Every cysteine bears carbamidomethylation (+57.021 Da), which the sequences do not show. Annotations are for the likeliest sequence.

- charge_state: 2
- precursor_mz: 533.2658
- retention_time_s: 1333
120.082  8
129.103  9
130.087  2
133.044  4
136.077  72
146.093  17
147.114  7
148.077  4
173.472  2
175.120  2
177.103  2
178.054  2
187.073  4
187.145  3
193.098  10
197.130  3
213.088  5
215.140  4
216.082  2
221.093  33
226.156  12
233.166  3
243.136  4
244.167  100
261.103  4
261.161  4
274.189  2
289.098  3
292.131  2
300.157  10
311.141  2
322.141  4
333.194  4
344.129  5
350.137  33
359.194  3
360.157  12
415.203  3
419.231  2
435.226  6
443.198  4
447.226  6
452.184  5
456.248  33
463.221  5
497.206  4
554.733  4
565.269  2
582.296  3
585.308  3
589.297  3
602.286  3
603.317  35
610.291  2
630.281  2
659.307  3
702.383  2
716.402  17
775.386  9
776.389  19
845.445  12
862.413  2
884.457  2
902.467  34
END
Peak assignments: 147.114 y1 | 244.167 y2 | 359.194 y3 | 456.248 y4 | 603.317 y5 | 716.402 y6 | 845.445 y7 | 902.467 y8 | 221.093 b2 | 350.137 b3 | 463.221 b4 | 610.291 b5 | 129.103 y1-H2O | 130.087 y1-NH3 | 226.156 y2-H2O | 585.308 y5-H2O | 884.457 y8-H2O | 193.098 a2 | 322.141 a3 | 435.226 a4 | 582.296 a5 | 187.073 internal GE | 213.088 internal PD | 215.140 internal EI-CO | 233.166 internal IF-CO | 243.136 internal EI | 261.161 internal IF | 300.157 internal GEI | 360.157 internal FPD | 447.226 internal GEIF | 120.082 imm F | 136.077 imm Y
Peptide call: YGEIFPDPK 99%
PTMs: none | Calculated mass: 1064.5179 Da | Precursor mass error: -0.8 ppm | Share of listed intensity explained: 79% | Backbone bonds with an ion: 8 of 8 | Protein match: Tryptophan--tRNA ligase (trpS, Q1Q3U6) | Measured neutral mass: 1064.517 Da | Stretches of unproven order: none

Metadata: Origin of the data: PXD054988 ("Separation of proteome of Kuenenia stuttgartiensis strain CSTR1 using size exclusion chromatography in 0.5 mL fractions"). The sample was sourced from Candidatus Kuenenia stuttgartensis. The sample: run type: fraction series; strain: CSTR1; material: cell extract; extract: size exclusion fraction F17 (0.5 mL); fraction: F17. Protease used: trypsin. Acquisition details: instrument Orbitrap Fusion, fragmentation HCD.